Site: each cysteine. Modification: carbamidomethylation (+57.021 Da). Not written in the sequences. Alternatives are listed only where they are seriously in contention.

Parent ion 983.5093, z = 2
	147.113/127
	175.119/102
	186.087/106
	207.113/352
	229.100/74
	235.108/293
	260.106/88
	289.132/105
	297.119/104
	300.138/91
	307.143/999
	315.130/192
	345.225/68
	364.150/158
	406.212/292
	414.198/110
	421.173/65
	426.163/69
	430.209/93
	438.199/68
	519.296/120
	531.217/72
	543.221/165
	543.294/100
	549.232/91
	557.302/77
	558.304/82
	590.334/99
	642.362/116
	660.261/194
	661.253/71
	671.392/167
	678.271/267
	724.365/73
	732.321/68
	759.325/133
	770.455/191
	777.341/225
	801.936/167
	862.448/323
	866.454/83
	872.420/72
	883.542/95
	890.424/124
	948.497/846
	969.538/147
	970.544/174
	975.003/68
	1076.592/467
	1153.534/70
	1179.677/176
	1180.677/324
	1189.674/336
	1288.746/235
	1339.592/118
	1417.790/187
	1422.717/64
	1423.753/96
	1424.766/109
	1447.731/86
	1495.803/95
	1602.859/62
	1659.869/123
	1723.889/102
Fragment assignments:
147.113  y1 +K
307.143  y2 +C
406.212  y3 +V
519.296  y4 +L
590.334  y5 +A
948.497  y8 +PFN
1076.592  y9 +K
1189.674  y10 +I
1288.746  y11 +V
1417.790  y12 +E
1602.859  y14 +GQ
801.936  y14^2+
866.454  y15^2+ +E
235.108  b2 +SF
364.150  b3 +E
421.173  b4 +G
549.232  b5 +Q
678.271  b6 +E
777.341  b7 +V
890.424  b8 +I
1447.731  b13
724.365  b13^2+
1659.869  b15 +LV
289.132  y2-H2O
531.217  b5-H2O
660.261  b6-H2O
759.325  b7-H2O
872.420  b8-H2O
207.113  a2
975.003  parent-NH3^2+
186.087  internal-GQ
260.106  internal-VC
297.119  internal-EGQ-H2O
315.130  internal-EGQ
414.198  internal-GQEV
430.209  internal-PFNA
543.294  internal-PFNAL
642.362  internal-PFNALV
Sequence: SFEGQEVIKPFNALVCK, almost certain
Chemical formula: C89H140N22O26S
Precursor mass error: +0.5 ppm
Share of listed intensity explained: 70%
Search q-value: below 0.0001
Residues whose order the peaks leave open: S1-F2, P10-N12

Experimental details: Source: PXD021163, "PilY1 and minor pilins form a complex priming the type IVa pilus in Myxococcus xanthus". Biological source: Myxococcus xanthus DK 1622. Recorded for this sample: strain: DK1622 derivative. Cleavage enzyme: trypsin. Spectrometer: Q Exactive.